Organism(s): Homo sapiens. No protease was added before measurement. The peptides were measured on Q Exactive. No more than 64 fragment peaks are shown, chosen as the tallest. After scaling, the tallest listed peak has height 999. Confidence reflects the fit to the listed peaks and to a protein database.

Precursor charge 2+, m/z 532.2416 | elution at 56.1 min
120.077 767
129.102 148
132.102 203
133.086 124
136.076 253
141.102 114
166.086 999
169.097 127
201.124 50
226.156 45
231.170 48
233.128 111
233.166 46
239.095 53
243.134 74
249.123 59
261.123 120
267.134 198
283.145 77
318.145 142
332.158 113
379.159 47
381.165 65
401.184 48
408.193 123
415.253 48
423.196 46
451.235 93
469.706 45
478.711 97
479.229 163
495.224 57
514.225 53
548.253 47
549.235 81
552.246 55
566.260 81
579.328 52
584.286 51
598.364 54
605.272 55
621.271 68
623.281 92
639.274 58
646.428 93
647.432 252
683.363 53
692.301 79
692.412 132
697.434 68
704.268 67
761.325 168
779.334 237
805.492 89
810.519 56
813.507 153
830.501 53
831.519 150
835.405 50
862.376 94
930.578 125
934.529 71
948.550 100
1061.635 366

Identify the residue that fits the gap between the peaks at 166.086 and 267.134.
A gap of 101.048 fits threonine (T), residue mass 101.048.

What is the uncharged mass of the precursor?
Mass (neutral) 1062.469 Da, computed as (m/z − 1.00728) × 2.

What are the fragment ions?
- 136.076: imm(Y)
- 141.102: a(2)
- 166.086: y(1)
- 169.097: b(2)
- 249.123: y(2)-H2O
- 267.134: y(2)
- 332.158: b(3)
- 379.159: int FSGS
- 408.193: int PYF
- 451.235: a(4)
- 479.229: b(4)
- 495.224: int PYFS
- 548.253: b(5)-H2O
- 552.246: int PYFSG
- 566.260: b(5)
- 605.272: b(6)-H2O
- 623.281: b(6)
- 639.274: int PYFSGS
- 692.301: b(7)-H2O
- 779.334: b(8)-H2O

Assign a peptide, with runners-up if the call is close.
APYFSGSSTF
Confidence: 0.99

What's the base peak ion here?
m/z 166.086, ion y(1), the last residue (F), charge 1+.

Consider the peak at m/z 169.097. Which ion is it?
The signal at m/z 169.097 is annotated b(2): the first 2 residues (AP), charge 1+.

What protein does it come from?
Kinesin-like protein KIF21A (KIF21A, Q7Z4S6), residues 514 to 523.